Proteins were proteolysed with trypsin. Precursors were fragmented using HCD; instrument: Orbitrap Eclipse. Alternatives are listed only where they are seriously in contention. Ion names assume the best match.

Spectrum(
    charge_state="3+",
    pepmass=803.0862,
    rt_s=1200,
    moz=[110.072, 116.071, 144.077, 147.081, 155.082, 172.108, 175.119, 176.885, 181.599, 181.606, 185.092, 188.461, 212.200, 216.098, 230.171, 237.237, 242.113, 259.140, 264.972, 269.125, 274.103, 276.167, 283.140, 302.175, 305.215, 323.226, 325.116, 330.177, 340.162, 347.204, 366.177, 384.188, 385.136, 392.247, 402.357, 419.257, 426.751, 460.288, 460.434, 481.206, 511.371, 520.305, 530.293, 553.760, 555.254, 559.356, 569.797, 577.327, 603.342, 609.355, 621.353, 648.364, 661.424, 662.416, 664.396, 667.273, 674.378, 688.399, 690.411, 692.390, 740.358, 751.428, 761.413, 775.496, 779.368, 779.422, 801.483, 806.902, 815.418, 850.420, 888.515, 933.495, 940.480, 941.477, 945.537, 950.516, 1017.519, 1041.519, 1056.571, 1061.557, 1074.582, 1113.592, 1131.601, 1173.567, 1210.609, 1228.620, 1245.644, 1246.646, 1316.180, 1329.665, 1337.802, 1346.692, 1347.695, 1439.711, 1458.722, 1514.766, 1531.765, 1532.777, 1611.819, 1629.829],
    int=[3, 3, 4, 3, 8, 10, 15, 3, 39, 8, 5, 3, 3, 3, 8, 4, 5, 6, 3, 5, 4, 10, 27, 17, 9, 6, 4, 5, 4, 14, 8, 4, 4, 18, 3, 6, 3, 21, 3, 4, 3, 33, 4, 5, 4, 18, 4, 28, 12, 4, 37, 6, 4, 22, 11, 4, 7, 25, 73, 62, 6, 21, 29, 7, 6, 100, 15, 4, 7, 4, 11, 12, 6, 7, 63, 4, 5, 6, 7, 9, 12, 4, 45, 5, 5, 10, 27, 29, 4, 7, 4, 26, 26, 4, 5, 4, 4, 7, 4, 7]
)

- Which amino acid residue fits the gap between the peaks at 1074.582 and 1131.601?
  gap=57.019; residue=glycine (G); residue mass=57.021

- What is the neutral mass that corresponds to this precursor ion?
  Result 2406.237 Da; calc: (m/z − 1.00728) × 3.

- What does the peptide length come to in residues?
  Length: 21 residues.

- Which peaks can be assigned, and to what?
  y1 +R 175.12, y2 +T 276.17, y3 +A 347.20, y4 +L 460.29, y5 +V 559.36, y6 +E 688.40, y7 +L 801.48, y8 +S 888.52, y9 +G 945.54, y10 +E 1074.58, y11 +G 1131.60, y12 +N 1245.64, y13 +T 1346.69, y15 +GQ 1531.77, b1 +(tmtpro)-S 392.25, b2 +Q 520.31, b3 +T 621.35, b4 +A 692.39, b5 +S 779.42, b7 +PG 933.50, b8 +Q 1061.56, y2-NH3 259.14, y3-NH3 330.18, y10-H2O 1056.57, y11-H2O 1113.59, y12-NH3 1228.62, y13-NH3 1329.67, b3-H2O 603.34, b4-H2O 674.38, b5-H2O 761.41, a4 664.40, a5 751.43, PG internal 155.08, SP internal 185.09, TN internal 216.10, SPG internal 242.11, EGS internal 274.10, PGQ internal 283.14, PGQT internal 384.19, PGQTNG internal 555.25, intact tag 305.22, y12 M+1 1246.65, y13 M+1 1347.70, y15 M+1 1532.78

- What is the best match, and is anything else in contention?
  (tmtpro)-SQTASPGQTNGEGSLEVLATR
Est. probability: 99%

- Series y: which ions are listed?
  y1, y2, y3, y4, y5, y6, y7, y8, y9, y10, y11, y12, y13 and y15.

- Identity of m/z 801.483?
  Ion: y7. m/z: 801.483. Corresponds to the last 7 residues (LEVLATR), charge 1+.